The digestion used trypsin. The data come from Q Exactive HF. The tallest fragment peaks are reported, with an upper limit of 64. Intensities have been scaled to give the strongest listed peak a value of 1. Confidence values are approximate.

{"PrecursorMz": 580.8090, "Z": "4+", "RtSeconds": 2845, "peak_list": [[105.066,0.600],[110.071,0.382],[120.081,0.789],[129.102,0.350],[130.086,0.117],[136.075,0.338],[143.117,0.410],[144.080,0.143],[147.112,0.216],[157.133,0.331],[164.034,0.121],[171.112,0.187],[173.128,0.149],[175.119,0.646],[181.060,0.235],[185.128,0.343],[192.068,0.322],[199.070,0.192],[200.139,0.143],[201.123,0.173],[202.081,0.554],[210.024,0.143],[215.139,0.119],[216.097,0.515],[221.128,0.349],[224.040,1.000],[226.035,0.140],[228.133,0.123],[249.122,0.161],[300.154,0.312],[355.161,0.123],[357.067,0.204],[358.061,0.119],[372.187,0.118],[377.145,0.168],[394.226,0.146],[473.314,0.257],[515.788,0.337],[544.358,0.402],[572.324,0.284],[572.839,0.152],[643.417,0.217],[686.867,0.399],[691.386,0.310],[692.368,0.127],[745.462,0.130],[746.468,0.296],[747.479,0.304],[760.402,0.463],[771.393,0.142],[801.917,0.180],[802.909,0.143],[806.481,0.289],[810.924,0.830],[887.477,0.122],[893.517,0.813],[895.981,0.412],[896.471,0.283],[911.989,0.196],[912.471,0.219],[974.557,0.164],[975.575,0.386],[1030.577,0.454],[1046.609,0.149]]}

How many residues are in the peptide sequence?
The peptide has 21 residues.

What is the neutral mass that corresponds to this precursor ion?
Result 2319.207 Da; calc: (m/z − 1.00728) × 4.

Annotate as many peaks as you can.
  175.119 y1
  473.314 y4
  544.358 y5
  643.417 y6
  806.481 y7
  893.517 y8
  1030.577 y9
  515.788 y9++
  572.324 y10++
  686.867 y12++
  760.402 y13++
  810.924 y14++
  895.981 y16++
  216.097 b2
  200.139 y3-NH3++
  801.917 y14-H2O++
  887.477 y16-NH3++
  199.070 b2-NH3
  143.117 LG-CO internal
  171.112 LG internal
  202.081 SN internal
  215.139 IT internal
  221.128 TF-CO internal
  228.133 NL internal
  249.122 TF internal
  372.187 SNLG internal
  377.145 FND internal
  110.071 Imm-H
  120.081 Imm-F
  136.075 Imm-Y

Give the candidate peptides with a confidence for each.
SQSNLGITFNDLHSYVAGLKR
Certainty: near certain, 99%

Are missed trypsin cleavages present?
The peptide has 1, after K20.

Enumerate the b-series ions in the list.
b2.

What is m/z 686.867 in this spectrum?
Ion: y12++. m/z: 686.867. Corresponds to the last 12 residues (NDLHSYVAGLKR), charge 2+.

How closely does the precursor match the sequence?
By calculation the m/z is 580.8066, which means an error of +4.2 ppm.